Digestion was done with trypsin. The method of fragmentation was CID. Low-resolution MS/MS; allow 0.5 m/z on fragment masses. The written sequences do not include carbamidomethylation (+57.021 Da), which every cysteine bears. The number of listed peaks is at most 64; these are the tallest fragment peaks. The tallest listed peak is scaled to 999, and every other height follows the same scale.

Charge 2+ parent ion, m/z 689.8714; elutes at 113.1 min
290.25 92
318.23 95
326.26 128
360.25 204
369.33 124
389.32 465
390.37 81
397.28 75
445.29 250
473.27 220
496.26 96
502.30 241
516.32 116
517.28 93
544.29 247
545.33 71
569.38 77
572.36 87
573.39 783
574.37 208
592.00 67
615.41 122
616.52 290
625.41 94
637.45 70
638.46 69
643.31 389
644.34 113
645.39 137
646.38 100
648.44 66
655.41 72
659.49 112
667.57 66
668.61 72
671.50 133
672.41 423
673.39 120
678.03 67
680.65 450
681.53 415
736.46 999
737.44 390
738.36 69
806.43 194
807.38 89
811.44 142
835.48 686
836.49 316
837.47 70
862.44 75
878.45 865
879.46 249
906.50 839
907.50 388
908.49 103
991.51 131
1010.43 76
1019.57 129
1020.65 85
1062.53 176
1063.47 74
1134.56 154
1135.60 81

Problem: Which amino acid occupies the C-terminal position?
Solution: That is arginine (R).

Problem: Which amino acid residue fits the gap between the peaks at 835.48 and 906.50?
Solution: With a residue mass of 71.04, alanine (A) matches the gap of 71.02.

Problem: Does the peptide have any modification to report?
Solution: No, none.

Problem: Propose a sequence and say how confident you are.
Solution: FPDIAVYPSLTR, 99%

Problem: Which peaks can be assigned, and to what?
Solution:
* 360.25 = b3
* 389.32 = y3
* 390.37 = y3 13C
* 445.29 = a4
* 473.27 = b4
* 516.32 = a5
* 544.29 = b5
* 545.33 = b5 13C
* 573.39 = y5
* 574.37 = y5 13C
* 615.41 = a6
* 616.52 = y11++
* 625.41 = b6-H2O
* 643.31 = b6
* 644.34 = b6 13C
* 680.65 = precursor-H2O++
* 736.46 = y6
* 737.44 = y6 13C
* 806.43 = b7
* 807.38 = b7 13C
* 835.48 = y7
* 836.49 = y7 13C
* 906.50 = y8
* 907.50 = y8 13C
* 1019.57 = y9
* 1020.65 = y9 13C
* 1134.56 = y10
* 1135.60 = y10 13C

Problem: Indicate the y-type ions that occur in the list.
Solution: y3, y5, y6, y7, y8, y9, y10 and y11.

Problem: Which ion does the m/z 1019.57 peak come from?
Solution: m/z 1019.57 is due to y9, that is, the last 9 residues (IAVYPSLTR), charge 1+.